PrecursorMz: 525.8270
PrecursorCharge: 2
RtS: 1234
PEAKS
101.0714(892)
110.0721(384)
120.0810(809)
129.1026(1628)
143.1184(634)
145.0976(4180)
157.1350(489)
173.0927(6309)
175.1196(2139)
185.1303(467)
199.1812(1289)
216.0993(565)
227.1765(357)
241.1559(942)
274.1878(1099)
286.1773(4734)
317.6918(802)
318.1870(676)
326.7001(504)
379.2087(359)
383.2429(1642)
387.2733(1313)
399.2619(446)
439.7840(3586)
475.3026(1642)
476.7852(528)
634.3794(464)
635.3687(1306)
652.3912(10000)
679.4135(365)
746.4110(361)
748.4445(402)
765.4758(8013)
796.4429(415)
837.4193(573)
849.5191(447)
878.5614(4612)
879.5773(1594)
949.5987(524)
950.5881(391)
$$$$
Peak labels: imm. Q 101.0714; imm. H 110.0721; a2 145.0976; int AL-CO 157.1350; b2 173.0927; y1 175.1196; int AL 185.1303; int LI-CO 199.1812; int LI 227.1765; y2 274.1878; b3 286.1773; y5-NH3^2 318.1870; y5^2 326.7001; int IQH 379.2087; y6^2 383.2429; y3 387.2733; b4 399.2619; y7^2 439.7840; y8^2 475.3026; y5-NH3 635.3687; y5 652.3912; y6-NH3 748.4445; y6 765.4758; y7 878.5614; y8 949.5987
Top candidate: TALIQHLVR
Confidence: 99%
Other candidates: none
Modifications: none
Elemental formula: C47H83N15O12
Calculated mass: 1049.6346 Da
Error: +4.6 ppm
Share of listed intensity explained: 85%
Cleavages seen: 7 of 8
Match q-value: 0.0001
Precursor neutral mass: 1049.639 Da
Residues the ladder does not order: Q5-H6

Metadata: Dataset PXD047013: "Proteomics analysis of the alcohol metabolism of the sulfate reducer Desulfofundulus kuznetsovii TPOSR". Material from Desulfofundulus sp. TPOSR was analysed. Conditions of this sample: strain: TPOSR (DSM 110707); genome: GCF_011393055.1; material: cells; treatment: lactate (20 mM) as electron donor; time: mid-exponential phase. Proteins were proteolysed with trypsin. The measurements used Orbitrap Exploris 480 as the mass spectrometer and HCD for fragmentation.